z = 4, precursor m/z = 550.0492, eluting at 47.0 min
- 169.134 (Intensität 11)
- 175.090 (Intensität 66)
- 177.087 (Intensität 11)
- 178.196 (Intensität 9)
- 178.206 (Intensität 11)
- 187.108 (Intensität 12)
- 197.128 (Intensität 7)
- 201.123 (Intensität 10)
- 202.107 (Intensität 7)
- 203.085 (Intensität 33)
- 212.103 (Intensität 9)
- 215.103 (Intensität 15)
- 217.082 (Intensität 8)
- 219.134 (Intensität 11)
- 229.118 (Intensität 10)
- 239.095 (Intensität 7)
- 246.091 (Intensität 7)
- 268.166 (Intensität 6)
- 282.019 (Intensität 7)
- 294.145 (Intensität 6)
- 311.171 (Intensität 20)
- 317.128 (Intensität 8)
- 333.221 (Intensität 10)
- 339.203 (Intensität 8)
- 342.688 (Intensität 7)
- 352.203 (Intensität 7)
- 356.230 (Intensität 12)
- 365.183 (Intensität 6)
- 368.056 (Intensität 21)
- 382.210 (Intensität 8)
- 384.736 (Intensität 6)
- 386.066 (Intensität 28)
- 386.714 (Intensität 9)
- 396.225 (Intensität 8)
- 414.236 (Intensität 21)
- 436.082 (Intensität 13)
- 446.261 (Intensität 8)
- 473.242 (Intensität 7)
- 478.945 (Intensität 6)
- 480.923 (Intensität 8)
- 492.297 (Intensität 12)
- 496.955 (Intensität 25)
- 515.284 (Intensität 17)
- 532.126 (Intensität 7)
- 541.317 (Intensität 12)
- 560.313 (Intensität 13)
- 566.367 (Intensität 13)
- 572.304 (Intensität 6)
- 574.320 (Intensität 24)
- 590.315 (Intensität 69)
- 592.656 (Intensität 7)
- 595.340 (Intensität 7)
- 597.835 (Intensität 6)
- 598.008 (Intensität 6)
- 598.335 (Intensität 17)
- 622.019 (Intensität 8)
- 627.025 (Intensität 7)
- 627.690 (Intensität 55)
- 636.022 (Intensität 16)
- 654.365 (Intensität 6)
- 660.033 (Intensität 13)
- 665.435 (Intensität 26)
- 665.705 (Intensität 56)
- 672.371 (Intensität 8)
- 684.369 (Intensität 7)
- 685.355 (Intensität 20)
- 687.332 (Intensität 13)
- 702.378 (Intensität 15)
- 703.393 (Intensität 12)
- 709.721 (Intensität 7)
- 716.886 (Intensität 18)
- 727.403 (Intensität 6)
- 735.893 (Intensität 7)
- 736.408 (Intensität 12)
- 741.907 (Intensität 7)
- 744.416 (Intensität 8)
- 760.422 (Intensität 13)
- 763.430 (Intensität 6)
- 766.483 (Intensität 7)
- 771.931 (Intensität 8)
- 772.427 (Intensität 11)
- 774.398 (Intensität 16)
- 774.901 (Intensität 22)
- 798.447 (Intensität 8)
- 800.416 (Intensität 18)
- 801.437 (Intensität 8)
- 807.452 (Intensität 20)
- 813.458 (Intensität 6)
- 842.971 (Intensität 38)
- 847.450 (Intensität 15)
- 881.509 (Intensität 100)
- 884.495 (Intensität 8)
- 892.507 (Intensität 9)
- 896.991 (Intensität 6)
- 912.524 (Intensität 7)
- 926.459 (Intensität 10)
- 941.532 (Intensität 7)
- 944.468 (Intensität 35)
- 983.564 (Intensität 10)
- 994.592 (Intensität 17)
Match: AMNPVAAAKSKAGQAVQGAKDLA
Estimated probability: 99%
Other possibilities: n/a
Monoisotopic mass: 2196.1685 Da; Cleavages seen: 11 of 22; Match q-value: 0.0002; Protein: Uncharacterized protein (LOC112291085, A9RXR2); Residues: 87-109; Organism: Physcomitrium patens; Measured neutral mass: 2196.168 Da
Interpreted peaks: 446.261 is y(4) | 574.320 is y(6) | 702.378 is y(7) | 672.371 is y(14)^2 | 736.408 is y(15)^2 | 771.931 is y(16)^2 | 807.452 is y(17)^2 | 842.971 is y(18)^2 | 892.507 is y(19)^2 | 595.340 is y(19)^3 | 627.690 is y(20)^3 | 665.705 is y(21)^3 | 203.085 is b(2) | 317.128 is b(3) | 684.369 is y(7)-H2O | 685.355 is y(7)-NH3 | 342.688 is y(7)-H2O^2 | 727.403 is y(15)-H2O^2 | 798.447 is y(17)-H2O^2 | 590.315 is b(13)-H2O^2 | 175.090 is a(2) | 268.166 is internal PVA | 311.171 is internal NPV | 339.203 is internal PVAA | 382.210 is internal NPVA | 772.427 is y(16)^2 iso1
Another precursor seems to contribute: VDDAKSALSGLGDKLTG (3+), giving 177.087 is y(2) | 215.103 is b(2) | 687.332 is b(7) | 760.422 is y(8) | 800.416 is b(8) | 847.450 is y(9) | 944.468 is b(10)

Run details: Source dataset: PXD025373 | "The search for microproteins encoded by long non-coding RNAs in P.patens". The origin of the sample is Physcomitrium patens. Experimental condition: material: gametophore; extract: endogenous peptides. The peptides were measured without protease digestion. Spectra from Q Exactive HF, fragmentation method HCD.